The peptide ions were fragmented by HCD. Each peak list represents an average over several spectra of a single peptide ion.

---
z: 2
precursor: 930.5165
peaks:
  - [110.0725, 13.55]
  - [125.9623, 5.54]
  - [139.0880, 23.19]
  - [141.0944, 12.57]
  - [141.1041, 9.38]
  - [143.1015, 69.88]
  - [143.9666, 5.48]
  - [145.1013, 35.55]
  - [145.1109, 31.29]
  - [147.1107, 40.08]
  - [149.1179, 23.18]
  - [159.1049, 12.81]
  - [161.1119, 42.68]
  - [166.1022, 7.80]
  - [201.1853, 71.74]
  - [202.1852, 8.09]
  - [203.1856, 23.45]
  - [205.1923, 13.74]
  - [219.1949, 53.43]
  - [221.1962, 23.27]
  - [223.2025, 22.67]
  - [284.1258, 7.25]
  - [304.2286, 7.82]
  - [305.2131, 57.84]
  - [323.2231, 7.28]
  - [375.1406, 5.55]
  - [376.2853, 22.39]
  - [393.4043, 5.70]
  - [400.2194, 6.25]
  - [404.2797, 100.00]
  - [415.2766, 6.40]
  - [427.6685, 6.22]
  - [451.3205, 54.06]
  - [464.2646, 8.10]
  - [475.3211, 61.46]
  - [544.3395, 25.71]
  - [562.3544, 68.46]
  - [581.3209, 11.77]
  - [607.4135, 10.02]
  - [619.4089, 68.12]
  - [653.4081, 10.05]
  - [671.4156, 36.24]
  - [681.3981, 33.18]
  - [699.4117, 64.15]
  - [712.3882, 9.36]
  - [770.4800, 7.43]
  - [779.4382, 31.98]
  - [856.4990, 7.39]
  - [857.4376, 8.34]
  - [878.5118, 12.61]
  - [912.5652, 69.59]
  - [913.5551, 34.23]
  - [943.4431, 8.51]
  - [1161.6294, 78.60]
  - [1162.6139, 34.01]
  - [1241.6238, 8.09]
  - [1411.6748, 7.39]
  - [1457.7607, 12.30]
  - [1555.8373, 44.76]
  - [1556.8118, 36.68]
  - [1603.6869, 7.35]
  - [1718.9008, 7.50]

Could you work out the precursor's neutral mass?
A neutral mass of 1859.018 Da follows from (m/z − 1.00728) × 2.

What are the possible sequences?
- [+304.2054]-VASHPGEVC[+57.0215]PAK[+304.2054] (confidence 99%)

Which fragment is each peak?
451.3205 y1; 619.4089 y3; 779.4382 y4; 878.5118 y5; 1161.6294 y8; 581.3209 y8^2+; 404.2797 b1; 475.3211 b2; 562.3544 b3; 699.4117 b4; 1241.6238 b9; 544.3395 b3-H2O; 681.3981 b4-H2O; 376.2853 a1; 671.4156 a4; 284.1258 internal PGE; 110.0725 imm(H); 305.2131 intact tag; 1162.6139 y8 isotope

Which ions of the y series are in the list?
y1, y3, y4, y5 and y8.